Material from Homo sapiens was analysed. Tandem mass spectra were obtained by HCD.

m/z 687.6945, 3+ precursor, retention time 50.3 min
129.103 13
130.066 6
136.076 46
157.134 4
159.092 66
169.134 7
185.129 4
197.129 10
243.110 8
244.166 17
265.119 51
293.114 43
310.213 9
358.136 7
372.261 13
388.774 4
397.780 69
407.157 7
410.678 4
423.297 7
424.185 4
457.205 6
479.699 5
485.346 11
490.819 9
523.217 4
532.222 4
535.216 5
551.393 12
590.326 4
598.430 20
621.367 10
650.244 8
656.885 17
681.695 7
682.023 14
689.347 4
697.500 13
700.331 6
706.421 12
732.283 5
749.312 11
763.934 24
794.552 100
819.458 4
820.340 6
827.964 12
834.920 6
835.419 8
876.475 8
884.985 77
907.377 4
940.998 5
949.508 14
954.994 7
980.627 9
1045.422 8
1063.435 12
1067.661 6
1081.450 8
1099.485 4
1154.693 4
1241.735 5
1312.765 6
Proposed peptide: YENQDVASSSWPVILKPK
Certainty: secure, 99%
Modifications: none
Formula: C94H145N23O29
Theoretical neutral mass: 2060.0579 Da
Mass error: +1.8 ppm
Explained intensity: 90%
Bonds covered: 16 of 17
Organism: Homo sapiens
Measured neutral mass: 2060.062 Da
Order not fixed by the main ion series: P17-K18
Assigned peaks:
244.166  y2
372.261  y3
485.346  y4
598.430  y5
697.500  y6
794.552  y7
397.780  y7(2+)
980.627  y8
490.819  y8(2+)
1067.661  y9
1154.693  y10
1241.735  y11
621.367  y11(2+)
1312.765  y12
656.885  y12(2+)
706.421  y13(2+)
763.934  y14(2+)
827.964  y15(2+)
884.985  y16(2+)
590.326  y16(3+)
949.508  y17(2+)
293.114  b2
407.157  b3
535.216  b4
650.244  b5
749.312  b6
907.377  b8
1081.450  b10
129.103  y1-18
819.458  y15-17(2+)
876.475  y16-17(2+)
940.998  y17-17(2+)
732.283  b6-17
1063.435  b10-18
265.119  a2
681.695  prec-18(3+)
682.023  prec-17(3+)
169.134  internal PV-28
197.129  internal PV
243.110  internal NQ
310.213  internal PVI
358.136  internal NQD
423.297  internal PVIL
457.205  internal NQDV
551.393  internal PVILK
136.076  immonium Y
159.092  immonium W